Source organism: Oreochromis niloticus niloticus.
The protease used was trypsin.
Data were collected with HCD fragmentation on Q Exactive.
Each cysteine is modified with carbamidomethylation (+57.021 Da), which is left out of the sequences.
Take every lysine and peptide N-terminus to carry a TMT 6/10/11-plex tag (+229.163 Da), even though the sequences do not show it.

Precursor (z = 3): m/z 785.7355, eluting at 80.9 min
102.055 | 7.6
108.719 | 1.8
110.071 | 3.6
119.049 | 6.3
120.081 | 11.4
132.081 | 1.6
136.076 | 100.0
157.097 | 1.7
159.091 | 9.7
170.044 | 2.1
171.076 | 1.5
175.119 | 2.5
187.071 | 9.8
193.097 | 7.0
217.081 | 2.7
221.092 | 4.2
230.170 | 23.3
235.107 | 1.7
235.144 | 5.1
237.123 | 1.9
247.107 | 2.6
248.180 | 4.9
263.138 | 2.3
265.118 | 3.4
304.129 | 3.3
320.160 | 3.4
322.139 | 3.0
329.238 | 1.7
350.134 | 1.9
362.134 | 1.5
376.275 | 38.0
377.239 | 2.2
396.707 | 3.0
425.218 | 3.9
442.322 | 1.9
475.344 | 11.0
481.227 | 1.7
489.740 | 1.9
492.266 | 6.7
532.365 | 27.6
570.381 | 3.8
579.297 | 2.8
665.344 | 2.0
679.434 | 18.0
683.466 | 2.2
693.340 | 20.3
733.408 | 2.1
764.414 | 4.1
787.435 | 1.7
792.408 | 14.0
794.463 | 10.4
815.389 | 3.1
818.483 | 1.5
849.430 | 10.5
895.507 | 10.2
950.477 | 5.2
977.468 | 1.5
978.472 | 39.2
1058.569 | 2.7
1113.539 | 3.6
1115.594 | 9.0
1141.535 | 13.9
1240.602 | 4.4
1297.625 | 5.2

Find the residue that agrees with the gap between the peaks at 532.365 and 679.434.
The gap comes to 147.069. The residue that fits is phenylalanine (F), residue mass 147.068.

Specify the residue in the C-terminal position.
K, lysine.

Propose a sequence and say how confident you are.
FDSNVGEYVGYTDFGVK (confident, 99%)

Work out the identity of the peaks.
E immonium 102.055; F immonium 120.081; Y immonium 136.076; internal VG 157.097; internal GE 187.071; internal GY-CO 193.097; internal TD 217.081; internal GY 221.092; tag ion 230.170; internal YV-CO 235.144; internal YT-CO 237.123; internal YT-H2O 247.107; internal YV 263.138; internal YT 265.118; internal GYT-H2O 304.129; internal YVG 320.160; internal GYT 322.139; internal GEY 350.134; y(1)+ 376.275; b(1)+ 377.239; y(2)+ 475.344; b(2)+ 492.266; y(3)+ 532.365; b(3)+ 579.297; a(4)+ 665.344; y(4)+ 679.434; b(4)+ 693.340; a(5)+ 764.414; b(5)+ 792.408; y(5)+ 794.463; b(6)+ 849.430; y(6)+ 895.507; a(7)+ 950.477; b(7)+ 978.472; y(7)+ 1058.569; a(8)+ 1113.539; y(8)+ 1115.594; b(8)+ 1141.535; b(9)+ 1240.602; b(10)+ 1297.625

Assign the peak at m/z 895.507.
Peak m/z 895.507 -> y(6)+: the last 6 residues (TDFGVK), charge 1+.

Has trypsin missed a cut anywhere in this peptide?
No missed sites.